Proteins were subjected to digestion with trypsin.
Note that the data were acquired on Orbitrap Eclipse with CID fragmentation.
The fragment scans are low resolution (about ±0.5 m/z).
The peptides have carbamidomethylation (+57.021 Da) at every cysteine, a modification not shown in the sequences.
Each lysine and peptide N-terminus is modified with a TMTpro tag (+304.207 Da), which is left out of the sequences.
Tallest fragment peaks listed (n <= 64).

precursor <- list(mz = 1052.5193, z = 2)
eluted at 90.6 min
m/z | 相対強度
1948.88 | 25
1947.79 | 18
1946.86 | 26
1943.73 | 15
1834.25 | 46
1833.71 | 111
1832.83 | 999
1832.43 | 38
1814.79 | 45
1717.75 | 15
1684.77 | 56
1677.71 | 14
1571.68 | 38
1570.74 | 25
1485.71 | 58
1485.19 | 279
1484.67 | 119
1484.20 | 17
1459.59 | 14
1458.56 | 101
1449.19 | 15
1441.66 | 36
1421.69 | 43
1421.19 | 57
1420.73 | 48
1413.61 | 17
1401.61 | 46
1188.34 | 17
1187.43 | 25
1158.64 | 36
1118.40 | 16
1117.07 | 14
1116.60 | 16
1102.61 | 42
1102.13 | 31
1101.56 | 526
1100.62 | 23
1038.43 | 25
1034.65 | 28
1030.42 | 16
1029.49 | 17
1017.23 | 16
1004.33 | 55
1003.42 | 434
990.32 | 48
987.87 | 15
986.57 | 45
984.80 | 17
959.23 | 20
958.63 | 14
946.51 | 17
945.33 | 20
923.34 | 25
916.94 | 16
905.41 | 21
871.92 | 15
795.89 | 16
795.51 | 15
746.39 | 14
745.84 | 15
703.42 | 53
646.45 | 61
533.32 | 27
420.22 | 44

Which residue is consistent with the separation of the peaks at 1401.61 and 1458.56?
The spacing comes out at 56.95. That corresponds to glycine (G), residue mass 57.02.

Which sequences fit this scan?
DLLGPWDGPGEEFDPR
ID confidence: high

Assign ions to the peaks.
1832.83 b14, 1101.56 b7, 1003.42 y9, 1833.71 b14 isotope, 1458.56 y13, 646.45 b3, 1684.77 y15, 1004.33 y9 isotope, 703.42 b4, 1401.61 y12, 986.57 b6, 1814.79 b14-H2O, 420.22 b1, 1571.68 y14, 1158.64 b8, 1441.66 b11, 533.32 b2, 1570.74 b12, 1459.59 y13 isotope

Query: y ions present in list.
y9, y12, y13, y14 and y15.

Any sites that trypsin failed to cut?
No.